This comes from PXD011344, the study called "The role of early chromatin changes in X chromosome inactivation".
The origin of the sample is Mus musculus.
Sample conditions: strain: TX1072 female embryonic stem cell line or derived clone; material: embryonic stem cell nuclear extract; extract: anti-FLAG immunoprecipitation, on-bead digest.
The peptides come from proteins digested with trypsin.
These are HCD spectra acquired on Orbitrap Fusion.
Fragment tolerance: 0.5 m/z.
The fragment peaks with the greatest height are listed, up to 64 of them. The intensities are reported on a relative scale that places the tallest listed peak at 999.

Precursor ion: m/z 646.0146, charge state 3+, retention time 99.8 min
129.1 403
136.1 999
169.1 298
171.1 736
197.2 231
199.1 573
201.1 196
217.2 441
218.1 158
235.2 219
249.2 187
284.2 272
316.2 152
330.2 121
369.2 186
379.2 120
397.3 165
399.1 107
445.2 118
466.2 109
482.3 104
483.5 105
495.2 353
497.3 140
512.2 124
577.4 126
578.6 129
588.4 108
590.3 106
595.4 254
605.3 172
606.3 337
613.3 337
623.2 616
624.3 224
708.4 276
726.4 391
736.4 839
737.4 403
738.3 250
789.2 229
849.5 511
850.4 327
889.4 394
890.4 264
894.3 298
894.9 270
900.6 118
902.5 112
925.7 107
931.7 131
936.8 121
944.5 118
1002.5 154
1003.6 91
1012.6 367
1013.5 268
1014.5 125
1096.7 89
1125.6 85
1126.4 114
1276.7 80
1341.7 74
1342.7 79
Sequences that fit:
1) VVPVSLSELYLLQCNMK - 0.99
PTMs: none
Elemental formula: C87H146N20O25S2
Share of listed intensity explained: 51%
Protein match: Protein TANC1 (Tanc1, Q0VGY8)
Residues: 725-741
Measured neutral mass: 1935.022 Da
Residues the ladder does not order: P3-S5, S7-E8, C14-K17
What each peak is: Imm-Y = 136.1 | y6 = 736.4 | a2 = 171.1 | y5 = 623.2 | b2 = 199.1 | y7 = 849.5 | y6 isotope = 737.4 | y1-H2O = 129.1 | y8 = 1012.6 | y4 = 495.2 | y5-NH3 = 606.3 | y7 isotope = 850.4 | y8 isotope = 1013.5 | b6 = 595.4 | y5 isotope = 624.3 | y5-H2O = 605.3 | b8-H2O++ = 397.3 | b6-H2O = 577.4 | b5 = 482.3 | y9 = 1125.6 | y11 = 1341.7